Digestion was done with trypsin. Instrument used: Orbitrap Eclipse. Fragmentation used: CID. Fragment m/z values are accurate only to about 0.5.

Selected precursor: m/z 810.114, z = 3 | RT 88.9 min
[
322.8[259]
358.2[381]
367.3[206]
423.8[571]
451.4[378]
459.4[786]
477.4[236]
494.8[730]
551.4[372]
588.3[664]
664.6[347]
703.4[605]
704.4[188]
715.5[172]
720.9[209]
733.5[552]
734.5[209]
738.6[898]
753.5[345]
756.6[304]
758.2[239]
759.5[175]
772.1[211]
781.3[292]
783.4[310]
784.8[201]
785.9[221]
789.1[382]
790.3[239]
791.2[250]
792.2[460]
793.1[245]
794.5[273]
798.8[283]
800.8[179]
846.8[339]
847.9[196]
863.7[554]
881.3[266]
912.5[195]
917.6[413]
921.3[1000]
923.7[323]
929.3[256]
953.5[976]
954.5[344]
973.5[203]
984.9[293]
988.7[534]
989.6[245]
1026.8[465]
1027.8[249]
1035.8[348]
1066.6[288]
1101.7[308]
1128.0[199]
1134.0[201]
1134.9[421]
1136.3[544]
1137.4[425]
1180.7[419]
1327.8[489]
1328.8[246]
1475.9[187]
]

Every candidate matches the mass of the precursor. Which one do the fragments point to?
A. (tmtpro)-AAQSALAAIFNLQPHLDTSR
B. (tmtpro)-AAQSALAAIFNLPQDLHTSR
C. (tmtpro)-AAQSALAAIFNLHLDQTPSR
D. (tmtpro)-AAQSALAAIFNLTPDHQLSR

C - (tmtpro)-AAQSALAAIFNLHLDQTPSR. For the b and y ions, the match counts are 17 for A, 17 for B, 23 for C and 18 for D.

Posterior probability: 0.99
Labelled peaks: 588.3 = y5; 703.4 = y6; 953.5 = y8; 477.4 = y8^2+; 1066.6 = y9; 1180.7 = y10; 1327.8 = y11; 664.6 = y11^2+; 720.9 = y12^2+; 756.6 = y13^2+; 792.2 = y14^2+; 733.5 = b5; 367.3 = b5^2+; 917.6 = b7; 988.7 = b8; 1101.7 = b9; 1475.9 = b12; 738.6 = b12^2+; 863.7 = b14^2+; 921.3 = b15^2+; 984.9 = b16^2+; 1035.8 = b17^2+; 1128.0 = b19^2+; 715.5 = b5-H2O; 1026.8 = b17-H2O^2+ or y19^2+; 704.4 = y6 13C; 734.5 = b5 13C; 954.5 = y8 13C; 989.6 = b8 13C; 1328.8 = y11 13C